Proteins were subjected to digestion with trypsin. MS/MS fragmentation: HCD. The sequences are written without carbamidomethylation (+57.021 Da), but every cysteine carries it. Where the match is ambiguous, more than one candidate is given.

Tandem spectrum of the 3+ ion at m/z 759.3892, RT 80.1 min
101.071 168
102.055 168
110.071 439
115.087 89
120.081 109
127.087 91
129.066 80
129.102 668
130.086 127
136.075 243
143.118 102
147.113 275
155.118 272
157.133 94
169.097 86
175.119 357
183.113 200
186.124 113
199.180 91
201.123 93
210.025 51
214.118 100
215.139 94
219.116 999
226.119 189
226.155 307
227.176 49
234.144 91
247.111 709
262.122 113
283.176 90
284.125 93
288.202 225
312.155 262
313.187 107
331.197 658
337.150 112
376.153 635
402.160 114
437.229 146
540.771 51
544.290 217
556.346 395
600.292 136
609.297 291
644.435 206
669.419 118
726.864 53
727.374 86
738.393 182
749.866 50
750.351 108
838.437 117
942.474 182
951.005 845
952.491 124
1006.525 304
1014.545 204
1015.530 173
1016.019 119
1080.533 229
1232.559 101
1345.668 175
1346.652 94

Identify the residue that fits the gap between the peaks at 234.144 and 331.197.
Observed 97.053, residue mass 97.053, matched to proline (P).

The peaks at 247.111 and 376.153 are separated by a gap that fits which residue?
The peaks are 129.042 apart, matching glutamate (E) with residue mass 129.043.

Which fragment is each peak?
{"immonium Q": 101.071, "immonium E": 102.055, "y1-H2O": 129.102, "y1-NH3": 130.086, "immonium Y": 136.075, "y1": 147.113, "b2-CH4SO": 183.113, "a2": 219.116, "internal PQ": 226.119, "internal PK": 226.155, "y2": 234.144, "b2": 247.111, "b3-CH4SO": 312.155, "y3-H2O": 313.187, "y3": 331.197, "b3": 376.153, "y5": 556.346, "y16++": 951.005, "y17-H2O++": 1006.525, "y9": 1014.545, "y17++": 1015.530}

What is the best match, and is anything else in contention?
M(ox)VEPQYQELKSEEIPKPSK
Posterior probability: 0.99

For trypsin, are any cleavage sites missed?
The missed-cleavage count is 1, with no cut after K10.

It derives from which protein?
Pirin (PIR, O00625), residues 126 to 144.